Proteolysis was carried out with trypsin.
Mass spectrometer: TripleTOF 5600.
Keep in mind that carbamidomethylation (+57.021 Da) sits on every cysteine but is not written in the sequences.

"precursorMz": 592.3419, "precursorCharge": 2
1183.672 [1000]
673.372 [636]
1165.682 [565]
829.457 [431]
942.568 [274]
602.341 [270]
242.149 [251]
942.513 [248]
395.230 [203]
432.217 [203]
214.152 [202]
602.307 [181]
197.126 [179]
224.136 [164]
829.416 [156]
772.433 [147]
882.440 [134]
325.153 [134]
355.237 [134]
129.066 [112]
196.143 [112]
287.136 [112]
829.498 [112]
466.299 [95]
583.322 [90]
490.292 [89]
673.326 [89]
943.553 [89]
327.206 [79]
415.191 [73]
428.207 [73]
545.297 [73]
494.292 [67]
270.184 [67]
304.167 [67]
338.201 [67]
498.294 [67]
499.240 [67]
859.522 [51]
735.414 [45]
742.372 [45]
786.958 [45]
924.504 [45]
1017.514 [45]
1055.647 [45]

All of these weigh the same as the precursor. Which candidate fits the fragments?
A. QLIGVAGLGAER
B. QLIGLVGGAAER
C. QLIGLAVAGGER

Option A.

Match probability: 99%
Annotated peaks: y7 = 673.37, y9 = 829.46, b2 = 242.15, b4-NH3 = 395.23, y4 = 432.22, a2 = 214.15, b2-H2O = 224.14, y8 = 772.43, b3 = 355.24, y2-NH3 = 287.14, y4-NH3 = 415.19, y5 = 545.30, b5-NH3 = 494.29, int IGV = 270.18, y2 = 304.17, b3-NH3 = 338.20